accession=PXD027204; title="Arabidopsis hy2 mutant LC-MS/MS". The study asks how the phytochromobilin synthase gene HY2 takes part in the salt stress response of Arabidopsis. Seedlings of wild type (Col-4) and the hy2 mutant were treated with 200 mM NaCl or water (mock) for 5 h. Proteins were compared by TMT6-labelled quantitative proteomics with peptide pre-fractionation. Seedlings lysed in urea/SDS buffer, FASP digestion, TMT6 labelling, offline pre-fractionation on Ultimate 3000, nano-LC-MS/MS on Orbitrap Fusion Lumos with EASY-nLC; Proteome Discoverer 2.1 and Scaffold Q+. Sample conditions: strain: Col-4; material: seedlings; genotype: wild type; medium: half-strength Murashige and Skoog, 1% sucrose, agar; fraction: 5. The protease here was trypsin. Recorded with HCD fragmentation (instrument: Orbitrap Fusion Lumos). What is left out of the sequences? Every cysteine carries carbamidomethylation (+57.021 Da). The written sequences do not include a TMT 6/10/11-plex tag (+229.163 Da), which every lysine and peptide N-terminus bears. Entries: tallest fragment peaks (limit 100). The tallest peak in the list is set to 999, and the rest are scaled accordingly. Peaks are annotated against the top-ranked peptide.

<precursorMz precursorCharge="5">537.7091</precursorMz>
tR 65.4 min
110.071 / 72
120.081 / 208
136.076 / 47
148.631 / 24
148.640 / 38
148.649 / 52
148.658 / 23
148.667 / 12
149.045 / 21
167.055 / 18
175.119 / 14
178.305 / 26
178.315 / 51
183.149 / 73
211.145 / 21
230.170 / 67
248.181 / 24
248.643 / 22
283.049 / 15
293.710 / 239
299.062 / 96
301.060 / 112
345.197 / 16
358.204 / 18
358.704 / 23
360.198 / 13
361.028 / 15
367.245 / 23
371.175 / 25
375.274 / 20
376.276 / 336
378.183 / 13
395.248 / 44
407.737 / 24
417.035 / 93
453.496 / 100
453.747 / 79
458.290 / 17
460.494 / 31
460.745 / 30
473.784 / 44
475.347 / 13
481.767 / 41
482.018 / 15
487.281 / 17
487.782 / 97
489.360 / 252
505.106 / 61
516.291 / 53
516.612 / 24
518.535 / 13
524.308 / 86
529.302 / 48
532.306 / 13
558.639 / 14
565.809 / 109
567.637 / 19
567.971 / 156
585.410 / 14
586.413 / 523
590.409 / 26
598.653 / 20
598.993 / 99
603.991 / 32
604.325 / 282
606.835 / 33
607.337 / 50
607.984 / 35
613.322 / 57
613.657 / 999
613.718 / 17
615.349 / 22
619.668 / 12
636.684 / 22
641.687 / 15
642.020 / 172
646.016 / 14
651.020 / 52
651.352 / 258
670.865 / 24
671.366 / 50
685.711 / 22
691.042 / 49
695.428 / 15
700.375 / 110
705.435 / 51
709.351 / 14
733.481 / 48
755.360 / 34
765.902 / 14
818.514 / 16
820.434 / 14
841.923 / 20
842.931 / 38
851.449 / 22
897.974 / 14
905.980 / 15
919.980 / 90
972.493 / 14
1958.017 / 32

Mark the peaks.
mz,ion
110.071,imm. H
120.081,imm. F
183.149,PL-CO internal
211.145,PL internal
230.170,tag ion
293.710,y3²⁺
345.197,b1
367.245,y4²⁺
376.276,y1
395.248,b3²⁺
489.360,y2
516.612,b9³⁺
565.809,b6²⁺
567.971,b11³⁺
586.413,y3
613.657,b12³⁺
651.352,b13³⁺
700.375,b14³⁺
733.481,y4
765.902,b9-NH3²⁺
842.931,b11-NH3²⁺
851.449,b11²⁺
919.980,b12²⁺

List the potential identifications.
{"DSKPEDFNRPGHIFPLK": "confident"}